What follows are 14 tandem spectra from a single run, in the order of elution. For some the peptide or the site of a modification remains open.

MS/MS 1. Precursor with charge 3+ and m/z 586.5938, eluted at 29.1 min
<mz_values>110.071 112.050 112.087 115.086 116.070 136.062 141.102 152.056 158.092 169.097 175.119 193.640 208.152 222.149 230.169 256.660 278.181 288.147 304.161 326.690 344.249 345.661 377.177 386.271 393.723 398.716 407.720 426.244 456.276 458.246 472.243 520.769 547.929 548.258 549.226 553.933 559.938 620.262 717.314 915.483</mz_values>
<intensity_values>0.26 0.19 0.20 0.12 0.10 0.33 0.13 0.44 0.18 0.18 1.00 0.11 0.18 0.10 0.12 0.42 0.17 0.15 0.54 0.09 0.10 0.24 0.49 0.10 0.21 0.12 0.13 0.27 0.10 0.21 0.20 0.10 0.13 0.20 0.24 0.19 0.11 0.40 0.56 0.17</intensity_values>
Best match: [TMT6plex]-RGS[Phospho]ASGSEPAGDSDR (0.85) / [TMT6plex]-RGSASGS[Phospho]EPAGDSDR (0.05)
Positional isomers that this scan does not fully resolve.
Formula: C62[13C]4H110N22[15N]O31P; Error: +0.9 ppm
Interpreted peaks under the best match:
* 175.12 = y_1 +R
* 377.18 = y_3 +SD
* 549.23 = y_5 +GD
* 620.26 = y_6 +A
* 717.31 = y_7 +P
* 386.27 = b_1 +[TMT6plex]-R
* 193.64 = b_1^2+
* 222.15 = b_2^2+ +G
* 158.09 = y_1-NH3
* 256.66 = b_3-H3PO4^2+
* 407.72 = b_7-H3PO4^2+
* 472.24 = b_8-H3PO4^2+
* 520.77 = b_9-H3PO4^2+
* 553.93 = p-H3PO4^3+
* 141.10 = internal-PA-CO
* 169.10 = internal-PA
* 112.09 = imm R-NH3
* 230.17 = whole tag

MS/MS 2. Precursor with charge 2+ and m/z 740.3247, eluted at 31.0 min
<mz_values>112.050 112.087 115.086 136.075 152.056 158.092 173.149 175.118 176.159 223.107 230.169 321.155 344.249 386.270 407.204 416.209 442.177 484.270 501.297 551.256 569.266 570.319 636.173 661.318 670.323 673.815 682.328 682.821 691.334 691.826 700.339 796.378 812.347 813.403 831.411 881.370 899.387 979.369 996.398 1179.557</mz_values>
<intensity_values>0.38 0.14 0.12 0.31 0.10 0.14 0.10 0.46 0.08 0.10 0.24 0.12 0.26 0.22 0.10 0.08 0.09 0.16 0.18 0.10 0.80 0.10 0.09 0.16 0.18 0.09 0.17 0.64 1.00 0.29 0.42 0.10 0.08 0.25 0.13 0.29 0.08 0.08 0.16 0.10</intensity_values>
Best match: [TMT6plex]-RDS[Phospho]QDGSSYR (0.99)
Formula: C53[13C]4H92N18[15N]O25P; Error: -0.4 ppm
Interpreted peaks:
* 175.12 = y_1 +R
* 569.27 = y_5
* 812.35 = y_7 +QD
* 386.27 = b_1 +[TMT6plex]-R
* 501.30 = b_2 +D
* 158.09 = y_1-NH3
* 321.16 = y_2-NH3
* 407.20 = y_3-H2O
* 551.26 = y_5-H2O
* 881.37 = y_8-H3PO4
* 996.40 = y_9-H3PO4
* 484.27 = b_2-NH3
* 570.32 = b_3-H3PO4
* 813.40 = b_5-H3PO4
* 691.33 = p-H3PO4^2+
* 112.09 = imm R-NH3
* 136.08 = imm Y
* 230.17 = whole tag

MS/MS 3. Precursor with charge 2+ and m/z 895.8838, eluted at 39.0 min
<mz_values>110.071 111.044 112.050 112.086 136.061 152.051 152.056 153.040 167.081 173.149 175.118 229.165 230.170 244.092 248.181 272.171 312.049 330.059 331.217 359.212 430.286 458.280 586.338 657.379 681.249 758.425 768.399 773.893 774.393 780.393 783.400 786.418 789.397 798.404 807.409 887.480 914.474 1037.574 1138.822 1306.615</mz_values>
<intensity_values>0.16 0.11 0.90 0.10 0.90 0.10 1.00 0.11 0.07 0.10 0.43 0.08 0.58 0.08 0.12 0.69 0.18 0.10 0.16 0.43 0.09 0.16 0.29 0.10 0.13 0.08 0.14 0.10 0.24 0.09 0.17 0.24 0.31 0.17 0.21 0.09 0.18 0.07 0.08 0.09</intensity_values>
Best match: [TMT6plex]-EVQAEQPS[Phospho]SSS[Phospho]PR (0.40) / [TMT6plex]-EVQAEQPSS[Phospho]SS[Phospho]PR (0.25) / [TMT6plex]-EVQAEQPSSS[Phospho]S[Phospho]PR (0.25)
Positional isomers that this scan does not fully resolve.
Interpreted peaks under the best match:
* 175.12 = y_1 +R
* 272.17 = y_2 +P
* 359.21 = b_1 +[TMT6plex]-E
* 458.28 = b_2 +V
* 586.34 = b_3 +Q
* 657.38 = b_4 +A
* 786.42 = b_5 +E
* 914.47 = b_6 +Q
* 331.22 = a_1
* 430.29 = a_2
* 758.43 = a_5
* 112.09 = imm R-NH3
* 230.17 = whole tag

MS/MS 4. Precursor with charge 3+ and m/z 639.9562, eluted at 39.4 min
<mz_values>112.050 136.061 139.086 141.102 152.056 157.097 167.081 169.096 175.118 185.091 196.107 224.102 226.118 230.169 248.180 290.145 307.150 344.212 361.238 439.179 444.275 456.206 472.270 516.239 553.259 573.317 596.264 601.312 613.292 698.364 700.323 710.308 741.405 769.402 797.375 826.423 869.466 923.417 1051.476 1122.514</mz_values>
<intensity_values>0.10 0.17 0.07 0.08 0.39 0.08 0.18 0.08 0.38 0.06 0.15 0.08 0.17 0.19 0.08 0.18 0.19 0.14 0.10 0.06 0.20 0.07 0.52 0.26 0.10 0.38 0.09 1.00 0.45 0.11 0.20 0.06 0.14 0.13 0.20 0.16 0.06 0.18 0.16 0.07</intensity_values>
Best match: [TMT6plex]-GGQEPAGAGS[Phospho]PSPPEDR (0.99)
Formula: C73[13C]4H122N22[15N]O32P; Error: -0.0 ppm
Interpreted peaks:
* 175.12 = y_1 +R
* 290.15 = y_2 +D
* 516.24 = y_4 +PE
* 613.29 = y_5 +P
* 307.15 = y_5^2+
* 700.32 = y_6 +S
* 797.38 = y_7 +P
* 344.21 = b_2 +[TMT6plex]-GG
* 472.27 = b_3 +Q
* 601.31 = b_4 +E
* 698.36 = b_5 +P
* 769.40 = b_6 +A
* 826.42 = b_7 +G
* 596.26 = y_5-NH3
* 923.42 = y_9-H3PO4
* 1051.48 = y_11-H3PO4
* 1122.51 = y_12-H3PO4
* 444.28 = a_3
* 573.32 = a_4
* 741.41 = a_6
* 141.10 = internal-PA-CO
* 157.10 = internal-PS-CO
* 167.08 = internal-PS-H2O
* 169.10 = internal-PA
* 185.09 = internal-PS
* 226.12 = internal-PAG
* 439.18 = internal-PPED
* 230.17 = whole tag

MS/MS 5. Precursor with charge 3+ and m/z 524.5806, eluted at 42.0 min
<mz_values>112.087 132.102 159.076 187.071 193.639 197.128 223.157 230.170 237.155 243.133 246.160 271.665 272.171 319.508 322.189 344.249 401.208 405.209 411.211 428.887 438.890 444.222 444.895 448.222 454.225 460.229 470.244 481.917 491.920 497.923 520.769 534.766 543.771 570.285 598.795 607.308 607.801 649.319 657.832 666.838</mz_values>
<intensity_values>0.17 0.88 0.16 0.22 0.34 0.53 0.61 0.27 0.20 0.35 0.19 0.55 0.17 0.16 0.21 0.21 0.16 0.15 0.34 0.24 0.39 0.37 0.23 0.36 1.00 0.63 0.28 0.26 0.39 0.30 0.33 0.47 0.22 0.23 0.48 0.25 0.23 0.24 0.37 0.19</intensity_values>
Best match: [TMT6plex]-RSS[Phospho]EEREAGEI (0.85) / [TMT6plex]-RS[Phospho]SEEREAGEI (0.15)
Positional isomers that this scan does not fully resolve.
Formula: C57[13C]4H104N18[15N]O27P; Error: +0.5 ppm
Interpreted peaks under the best match:
* 132.10 = y_1 +I
* 193.64 = b_1^2+ +[TMT6plex]-R
* 237.16 = b_2^2+ +S
* 243.13 = y_2-H2O
* 271.67 = b_3-H3PO4^2+
* 607.31 = b_9-H3PO4^2+
* 491.92 = p-H3PO4^3+
* 112.09 = imm R-NH3
* 230.17 = whole tag

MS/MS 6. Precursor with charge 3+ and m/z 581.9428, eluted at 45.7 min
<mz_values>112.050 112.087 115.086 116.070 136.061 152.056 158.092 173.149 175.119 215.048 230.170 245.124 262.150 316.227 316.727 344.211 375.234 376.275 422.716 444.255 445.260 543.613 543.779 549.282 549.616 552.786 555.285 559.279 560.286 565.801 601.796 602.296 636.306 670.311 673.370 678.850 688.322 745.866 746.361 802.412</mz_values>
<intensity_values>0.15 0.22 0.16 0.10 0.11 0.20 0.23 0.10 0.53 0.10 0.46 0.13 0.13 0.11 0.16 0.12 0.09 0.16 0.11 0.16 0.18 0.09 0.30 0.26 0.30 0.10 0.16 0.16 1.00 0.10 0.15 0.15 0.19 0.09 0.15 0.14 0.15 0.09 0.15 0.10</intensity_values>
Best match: [TMT6plex]-NTDLEREDS[Phospho]ISR (0.99)
Formula: C64[13C]4H116N20[15N]O30P; Error: +1.5 ppm
Interpreted peaks:
* 175.12 = y_1 +R
* 262.15 = y_2 +S
* 375.23 = y_3 +I
* 344.21 = b_1 +[TMT6plex]-N
* 445.26 = b_2 +T
* 560.29 = b_3 +D
* 673.37 = b_4 +L
* 802.41 = b_5 +E
* 601.80 = b_8^2+ +RED
* 158.09 = y_1-NH3
* 245.12 = y_2-NH3
* 444.26 = y_4-H3PO4
* 559.28 = y_5-H3PO4
* 688.32 = y_6-H3PO4
* 422.72 = y_7-H3PO4^2+
* 543.78 = y_9-H3PO4^2+
* 636.31 = b_9-H3PO4^2+
* 549.28 = p-H3PO4^3+
* 112.09 = imm R-NH3
* 230.17 = whole tag
* 549.62 = p-H3PO4^3+ iso1
* 602.30 = b_8^2+ iso1

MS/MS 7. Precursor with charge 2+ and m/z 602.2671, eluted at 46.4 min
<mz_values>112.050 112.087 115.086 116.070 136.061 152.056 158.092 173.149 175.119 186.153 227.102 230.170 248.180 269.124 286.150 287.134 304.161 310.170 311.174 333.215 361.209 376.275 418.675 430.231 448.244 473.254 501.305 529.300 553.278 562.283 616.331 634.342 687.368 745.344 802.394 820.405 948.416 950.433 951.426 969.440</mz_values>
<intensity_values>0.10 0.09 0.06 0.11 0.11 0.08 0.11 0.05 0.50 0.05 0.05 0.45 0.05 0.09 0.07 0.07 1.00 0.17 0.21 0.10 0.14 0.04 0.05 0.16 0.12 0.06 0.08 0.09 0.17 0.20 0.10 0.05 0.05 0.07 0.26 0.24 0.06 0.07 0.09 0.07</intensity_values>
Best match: [TMT6plex]-MS[Phospho]VSADER (0.50) / [TMT6plex]-MSVS[Phospho]ADER (0.50)
Positional isomers that this scan does not fully resolve.
Interpreted peaks under the best match:
* 175.12 = y_1 +R
* 304.16 = y_2 +E
* 361.21 = b_1 +[TMT6plex]-M
* 158.09 = y_1-NH3
* 286.15 = y_2-H2O
* 287.13 = y_2-NH3
* 745.34 = y_7-H3PO4
* 430.23 = b_2-H3PO4
* 529.30 = b_3-H3PO4
* 616.33 = b_4-H3PO4
* 687.37 = b_5-H3PO4
* 802.39 = b_6-H3PO4
* 333.22 = a_1
* 553.28 = p-H3PO4^2+
* 112.09 = imm R-NH3
* 230.17 = whole tag

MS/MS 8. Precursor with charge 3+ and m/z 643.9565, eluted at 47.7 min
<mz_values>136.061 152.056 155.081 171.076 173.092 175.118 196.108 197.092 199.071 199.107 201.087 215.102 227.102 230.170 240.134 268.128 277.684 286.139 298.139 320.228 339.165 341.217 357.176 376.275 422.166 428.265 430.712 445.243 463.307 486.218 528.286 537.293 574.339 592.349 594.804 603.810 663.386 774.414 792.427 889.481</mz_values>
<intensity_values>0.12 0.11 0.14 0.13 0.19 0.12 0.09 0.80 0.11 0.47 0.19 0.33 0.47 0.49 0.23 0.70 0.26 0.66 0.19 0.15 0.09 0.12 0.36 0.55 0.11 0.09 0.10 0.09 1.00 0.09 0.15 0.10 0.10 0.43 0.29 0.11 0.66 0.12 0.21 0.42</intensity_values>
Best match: [Acetyl]-ATAAETS[Phospho]ASEPEAESK[TMT6plex] (0.40) / [Acetyl]-ATAAETSAS[Phospho]EPEAESK[TMT6plex] (0.35) / [Acetyl]-ATAAET[Phospho]SASEPEAESK[TMT6plex] (0.20)
Positional isomers that this scan does not fully resolve.
Interpreted peaks under the best match:
* 376.28 = y_1 +K[TMT6plex]
* 463.31 = y_2 +S
* 592.35 = y_3 +E
* 663.39 = y_4 +A
* 792.43 = y_5 +E
* 889.48 = y_6 +P
* 445.24 = y_6^2+
* 215.10 = b_2 +[Acetyl]-AT
* 286.14 = b_3 +A
* 357.18 = b_4 +A
* 486.22 = b_5 +E
* 574.34 = y_3-H2O
* 774.41 = y_5-H2O
* 197.09 = b_2-H2O
* 268.13 = b_3-H2O
* 339.17 = b_4-H2O
* 155.08 = internal-TA-H2O
* 173.09 = internal-TA
* 199.11 = internal-EP-CO
* 201.09 = internal-AE
* 227.10 = internal-EP
* 298.14 = internal-PEA
* 230.17 = whole tag

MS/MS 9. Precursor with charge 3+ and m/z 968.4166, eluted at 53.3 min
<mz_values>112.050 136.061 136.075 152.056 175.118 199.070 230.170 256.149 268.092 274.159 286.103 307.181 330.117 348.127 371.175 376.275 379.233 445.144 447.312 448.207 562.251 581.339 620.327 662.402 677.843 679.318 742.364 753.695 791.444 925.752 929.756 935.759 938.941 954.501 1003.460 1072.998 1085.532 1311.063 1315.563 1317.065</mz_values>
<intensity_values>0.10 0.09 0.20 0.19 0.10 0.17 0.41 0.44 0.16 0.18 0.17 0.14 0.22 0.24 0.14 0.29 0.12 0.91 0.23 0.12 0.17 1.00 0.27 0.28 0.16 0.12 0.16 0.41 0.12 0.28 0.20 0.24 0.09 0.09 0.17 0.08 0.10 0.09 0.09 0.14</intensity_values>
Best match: [Acetyl]-SSSSSS[Phospho]PRETYEEDREYESQAK[TMT6plex] (0.25) / [Acetyl]-SS[Phospho]SSSSPRETYEEDREYESQAK[TMT6plex] (0.25) / [Acetyl]-SSS[Phospho]SSSPRETYEEDREYESQAK[TMT6plex] (0.15) / [Acetyl]-S[Phospho]SSSSSPRETYEEDREYESQAK[TMT6plex] (0.10)
Positional isomers that this scan does not fully resolve.
Interpreted peaks under the best match:
* 376.28 = y_1 +K[TMT6plex]
* 447.31 = y_2 +A
* 662.40 = y_4 +SQ
* 791.44 = y_5 +E
* 954.50 = y_6 +Y
* 620.33 = y_8^2+ +RE
* 677.84 = y_9^2+ +D
* 742.36 = y_10^2+ +E
* 938.94 = y_13^2+ +TYE
* 1003.46 = y_14^2+ +E
* 1073.00 = y_15-NH3^2+
* 199.07 = b_2-H2O
* 286.10 = b_3-H2O
* 935.76 = p-H3PO4^3+
* 136.08 = imm Y
* 230.17 = whole tag

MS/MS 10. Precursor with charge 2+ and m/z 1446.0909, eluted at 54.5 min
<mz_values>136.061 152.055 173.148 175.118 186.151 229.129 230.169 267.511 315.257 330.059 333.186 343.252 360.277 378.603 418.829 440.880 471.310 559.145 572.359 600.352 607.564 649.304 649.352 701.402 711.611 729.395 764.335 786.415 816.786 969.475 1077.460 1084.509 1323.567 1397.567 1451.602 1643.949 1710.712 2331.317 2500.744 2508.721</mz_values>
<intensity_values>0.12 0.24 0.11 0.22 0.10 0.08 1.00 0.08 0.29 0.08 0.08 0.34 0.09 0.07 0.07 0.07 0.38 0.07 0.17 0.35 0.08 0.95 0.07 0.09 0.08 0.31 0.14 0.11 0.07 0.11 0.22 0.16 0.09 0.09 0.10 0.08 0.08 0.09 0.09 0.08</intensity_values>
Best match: [TMT6plex]-LQEEGGGS[Phospho]DEEETGSPSEDGMQSAR (0.90)
Formula: C107[13C]4H177N31[15N]O54PS; Error: +0.8 ppm
Interpreted peaks:
* 175.12 = y_1 +R
* 333.19 = y_3 +SA
* 649.30 = y_6 +GMQ
* 764.34 = y_7 +D
* 1077.46 = y_10 +PSE
* 1451.60 = y_14
* 343.25 = b_1 +[TMT6plex]-L
* 471.31 = b_2 +Q
* 600.35 = b_3 +E
* 729.40 = b_4 +E
* 786.42 = b_5 +G
* 229.13 = y_2-NH3
* 969.48 = b_8-H3PO4
* 1084.51 = b_9-H3PO4
* 315.26 = a_1
* 572.36 = a_3
* 701.40 = a_4
* 230.17 = whole tag

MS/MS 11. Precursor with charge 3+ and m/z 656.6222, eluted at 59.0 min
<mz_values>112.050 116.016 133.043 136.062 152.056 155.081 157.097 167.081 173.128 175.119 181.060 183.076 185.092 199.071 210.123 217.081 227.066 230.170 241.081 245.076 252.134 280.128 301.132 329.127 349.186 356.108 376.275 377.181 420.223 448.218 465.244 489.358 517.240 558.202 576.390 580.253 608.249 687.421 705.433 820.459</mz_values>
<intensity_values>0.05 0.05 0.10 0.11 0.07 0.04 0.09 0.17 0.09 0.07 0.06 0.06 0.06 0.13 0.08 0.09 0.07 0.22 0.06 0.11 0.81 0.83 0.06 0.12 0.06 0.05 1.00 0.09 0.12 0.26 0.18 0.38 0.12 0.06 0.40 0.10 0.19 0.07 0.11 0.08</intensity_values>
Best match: [Acetyl]-AS[Phospho]PPAC[Carbamidomethyl]PSEEDESLK[TMT6plex] (0.99)
Formula: C76[13C]4H128N18[15N]O34PS; Error: +0.7 ppm
Interpreted peaks:
* 376.28 = y_1 +K[TMT6plex]
* 489.36 = y_2 +L
* 576.39 = y_3 +S
* 705.43 = y_4 +E
* 820.46 = y_5 +D
* 687.42 = y_4-H2O
* 183.08 = b_2-H3PO4
* 280.13 = b_3-H3PO4
* 377.18 = b_4-H3PO4
* 448.22 = b_5-H3PO4
* 608.25 = b_6-H3PO4
* 157.10 = internal-PS-CO
* 167.08 = internal-PS-H2O
* 185.09 = internal-PS
* 199.07 = internal-SE-H2O
* 217.08 = internal-SE
* 227.07 = internal-ED-H2O
* 245.08 = internal-ED
* 329.13 = internal-PAC[Carbamidomethyl]
* 558.20 = internal-PSEED
* 133.04 = imm C(cam)
* 230.17 = whole tag

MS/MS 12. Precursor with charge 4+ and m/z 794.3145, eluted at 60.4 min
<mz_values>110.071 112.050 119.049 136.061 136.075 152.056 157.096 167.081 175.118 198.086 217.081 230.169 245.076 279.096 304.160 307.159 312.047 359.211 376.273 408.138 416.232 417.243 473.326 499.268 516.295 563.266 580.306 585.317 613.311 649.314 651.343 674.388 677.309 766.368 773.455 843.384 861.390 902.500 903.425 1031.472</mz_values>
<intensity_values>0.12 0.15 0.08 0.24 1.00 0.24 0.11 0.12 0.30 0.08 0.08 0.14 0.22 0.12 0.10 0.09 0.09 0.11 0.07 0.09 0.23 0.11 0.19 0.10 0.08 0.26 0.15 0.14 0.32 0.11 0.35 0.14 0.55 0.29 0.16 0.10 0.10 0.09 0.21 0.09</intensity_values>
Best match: [TMT6plex]-EGM[Oxidation]NPSYDEYADS[Phospho]DEDQHDAYLER (0.65) / [TMT6plex]-EGM[Oxidation]NPSYDEY[Phospho]ADSDEDQHDAYLER (0.15) / [TMT6plex]-EGM[Oxidation]NPSY[Phospho]DEYADSDEDQHDAYLER (0.10) / [TMT6plex]-EGM[Oxidation]NPS[Phospho]YDEYADSDEDQHDAYLER (0.05)
Positional isomers that this scan does not fully resolve.
Interpreted peaks under the best match:
* 175.12 = y_1 +R
* 304.16 = y_2 +E
* 417.24 = y_3 +L
* 580.31 = y_4 +Y
* 651.34 = y_5 +A
* 766.37 = y_6 +D
* 903.43 = y_7 +H
* 359.21 = b_1 +[TMT6plex]-E
* 416.23 = b_2 +G
* 563.27 = b_3 +M[Oxidation]
* 677.31 = b_4 +N
* 861.39 = b_6 +PS
* 499.27 = b_3-CH4SO
* 613.31 = b_4-CH4SO
* 843.38 = b_6-H2O
* 649.31 = a_4
* 217.08 = internal-DE-CO
* 245.08 = internal-DE
* 279.10 = internal-YD
* 408.14 = internal-YDE
* 110.07 = imm H
* 136.08 = imm Y
* 230.17 = whole tag

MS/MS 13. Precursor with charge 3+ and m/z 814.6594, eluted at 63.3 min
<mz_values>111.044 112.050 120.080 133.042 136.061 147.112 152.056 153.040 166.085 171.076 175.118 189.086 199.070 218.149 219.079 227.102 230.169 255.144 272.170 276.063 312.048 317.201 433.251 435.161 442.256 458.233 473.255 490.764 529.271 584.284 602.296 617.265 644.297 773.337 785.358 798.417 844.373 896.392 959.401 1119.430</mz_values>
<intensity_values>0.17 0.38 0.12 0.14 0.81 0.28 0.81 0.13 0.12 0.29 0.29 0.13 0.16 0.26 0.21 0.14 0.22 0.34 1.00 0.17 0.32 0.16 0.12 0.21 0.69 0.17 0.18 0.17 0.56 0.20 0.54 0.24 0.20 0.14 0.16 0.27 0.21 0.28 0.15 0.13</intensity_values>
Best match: [TMT6plex]-SSS[Phospho]EIT[Phospho]LSEC[Carbamidomethyl]DAEDAGEPR (0.55) / [TMT6plex]-SS[Phospho]SEIT[Phospho]LSEC[Carbamidomethyl]DAEDAGEPR (0.30) / [TMT6plex]-SSS[Phospho]EITLS[Phospho]EC[Carbamidomethyl]DAEDAGEPR (0.10)
Positional isomers that this scan does not fully resolve.
Interpreted peaks under the best match:
* 175.12 = y_1 +R
* 272.17 = y_2 +P
* 458.23 = y_4 +GE
* 529.27 = y_5 +A
* 644.30 = y_6 +D
* 773.34 = y_7 +E
* 844.37 = y_8 +A
* 959.40 = y_9 +D
* 1119.43 = y_10 +C[Carbamidomethyl]
* 317.20 = b_1 +[TMT6plex]-S
* 255.14 = y_2-NH3
* 473.26 = b_3-H3PO4
* 602.30 = b_4-H3PO4
* 896.39 = b_6-H3PO4
* 133.04 = imm C(cam)
* 230.17 = whole tag

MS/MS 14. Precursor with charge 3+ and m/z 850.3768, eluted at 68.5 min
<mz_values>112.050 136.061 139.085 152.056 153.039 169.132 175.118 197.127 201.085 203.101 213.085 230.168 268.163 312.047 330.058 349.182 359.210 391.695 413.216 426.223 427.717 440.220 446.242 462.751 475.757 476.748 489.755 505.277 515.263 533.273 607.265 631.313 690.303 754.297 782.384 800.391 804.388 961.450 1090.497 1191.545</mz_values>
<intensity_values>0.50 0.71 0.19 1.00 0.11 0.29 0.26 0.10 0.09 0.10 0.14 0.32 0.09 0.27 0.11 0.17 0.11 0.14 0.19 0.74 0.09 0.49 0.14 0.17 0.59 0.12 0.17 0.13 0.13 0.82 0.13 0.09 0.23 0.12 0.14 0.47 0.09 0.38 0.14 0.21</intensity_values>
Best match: [TMT6plex]-ESSPTS[Phospho]PVAETEGTIM[Oxidation]EESSR (0.55) / [TMT6plex]-ESSPT[Phospho]SPVAETEGTIM[Oxidation]EESSR (0.25)
Positional isomers that this scan does not fully resolve.
Interpreted peaks under the best match:
* 175.12 = y_1 +R
* 349.18 = y_3 +SS
* 607.27 = y_5 +EE
* 754.30 = y_6 +M[Oxidation]
* 359.21 = b_1 +[TMT6plex]-E
* 446.24 = b_2 +S
* 533.27 = b_3 +S
* 690.30 = y_6-CH4SO
* 961.45 = y_9-CH4SO
* 1090.50 = y_10-CH4SO
* 1191.55 = y_11-CH4SO
* 515.26 = b_3-H2O
* 800.39 = b_6-H3PO4
* 505.28 = a_3
* 268.16 = internal-PVA
* 230.17 = whole tag

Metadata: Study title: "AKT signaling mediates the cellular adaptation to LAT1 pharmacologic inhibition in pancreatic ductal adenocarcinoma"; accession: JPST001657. Taxon: Homo sapiens. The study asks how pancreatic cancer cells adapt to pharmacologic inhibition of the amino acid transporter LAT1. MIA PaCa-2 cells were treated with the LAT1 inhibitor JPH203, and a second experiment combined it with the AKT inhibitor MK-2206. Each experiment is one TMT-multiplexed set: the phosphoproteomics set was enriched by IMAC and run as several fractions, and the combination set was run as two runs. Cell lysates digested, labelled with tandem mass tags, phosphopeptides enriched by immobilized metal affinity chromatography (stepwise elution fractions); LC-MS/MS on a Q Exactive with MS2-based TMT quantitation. Protease used: trypsin. Instrument = Q Exactive.